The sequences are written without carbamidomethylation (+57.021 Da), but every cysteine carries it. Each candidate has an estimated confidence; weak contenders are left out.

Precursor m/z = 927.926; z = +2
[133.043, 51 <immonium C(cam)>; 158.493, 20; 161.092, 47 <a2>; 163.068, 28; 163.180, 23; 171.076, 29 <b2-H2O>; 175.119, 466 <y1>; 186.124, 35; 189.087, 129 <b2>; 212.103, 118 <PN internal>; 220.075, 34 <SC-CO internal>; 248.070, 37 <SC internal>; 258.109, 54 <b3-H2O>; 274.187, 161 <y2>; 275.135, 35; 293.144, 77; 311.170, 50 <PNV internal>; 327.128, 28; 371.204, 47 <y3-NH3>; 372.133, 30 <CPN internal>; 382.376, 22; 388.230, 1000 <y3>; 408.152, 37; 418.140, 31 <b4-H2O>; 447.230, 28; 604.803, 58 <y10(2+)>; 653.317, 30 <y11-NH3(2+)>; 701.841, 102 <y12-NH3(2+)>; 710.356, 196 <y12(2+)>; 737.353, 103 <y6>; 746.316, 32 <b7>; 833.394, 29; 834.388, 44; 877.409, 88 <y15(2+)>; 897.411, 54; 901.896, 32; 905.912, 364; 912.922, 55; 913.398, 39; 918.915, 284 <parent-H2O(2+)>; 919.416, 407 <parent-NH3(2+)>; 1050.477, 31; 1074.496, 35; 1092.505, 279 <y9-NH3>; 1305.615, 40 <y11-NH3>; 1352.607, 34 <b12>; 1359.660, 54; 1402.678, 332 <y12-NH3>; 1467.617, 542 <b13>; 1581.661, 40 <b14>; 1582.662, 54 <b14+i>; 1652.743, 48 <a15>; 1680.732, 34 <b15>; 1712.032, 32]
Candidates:
1. TSSCPNVSERSFDNVR (near certain, 99%)
Elemental formula: C74H119N25O29S; Theoretical neutral mass: 1853.8326 Da; Bonds covered: 10 of 15; From protein: Beta-crystallin A3 (CRYBA1, P05813); Residues: 49-64; Precursor neutral mass: 1853.837 Da; Specificity: one end was not made by the enzyme; Residues whose order the peaks leave open: S3-C4, P5-N6, S8-R10, S11-F12

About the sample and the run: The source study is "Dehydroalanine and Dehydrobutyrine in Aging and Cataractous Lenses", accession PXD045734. Sampled organism(s): Homo sapiens. Conditions of this sample: material: lens fiber cells; extract: urea-insoluble fraction; lens region: outer nucleus. The proteins had been digested by trypsin. These are HCD spectra acquired on Q Exactive.